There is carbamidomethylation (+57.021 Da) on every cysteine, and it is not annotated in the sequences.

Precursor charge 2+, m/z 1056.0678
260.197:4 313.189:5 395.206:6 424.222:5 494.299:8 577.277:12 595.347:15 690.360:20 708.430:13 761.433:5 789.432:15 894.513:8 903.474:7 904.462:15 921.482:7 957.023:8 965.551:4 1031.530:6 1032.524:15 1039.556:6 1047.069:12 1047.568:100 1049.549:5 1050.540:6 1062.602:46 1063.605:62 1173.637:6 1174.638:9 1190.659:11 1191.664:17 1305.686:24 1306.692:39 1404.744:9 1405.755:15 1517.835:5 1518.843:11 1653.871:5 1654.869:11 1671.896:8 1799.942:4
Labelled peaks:
- precursor-NH3++, 1047.568
- y9, 1062.602
- y11, 1305.686
- b6-NH3, 690.360
- b8-NH3, 904.462
- y5, 595.347
- b7-NH3, 789.432
- b9-NH3, 1032.524
- y6, 708.430
- precursor-H2O++, 1047.069
- b5-NH3, 577.277
- y10, 1190.659
- y12, 1404.744
- y10-NH3 isotope, 1174.638
- y7, 894.513
- y4, 494.299
- b8-H2O, 903.474
- b8, 921.482
- int(LQH(ox)), 395.206
- b9-H2O, 1031.530
- y10-NH3, 1173.637
- b3, 313.189
- y13, 1517.835
- y14-NH3, 1653.871
- b4-NH3, 424.222
- b9, 1049.549
- y2, 260.197
- y8, 965.551
Sequence: QALQH(ox)LVDQPAWITSFLK - moderate

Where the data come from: Organism: Ferrimicrobium acidiphilum DSM 19497. Conditions of this sample: strain: DSM 19497; material: cells. The digestion used trypsin. The mass spectrometer used was Orbitrap Fusion, with HCD as the fragmentation method.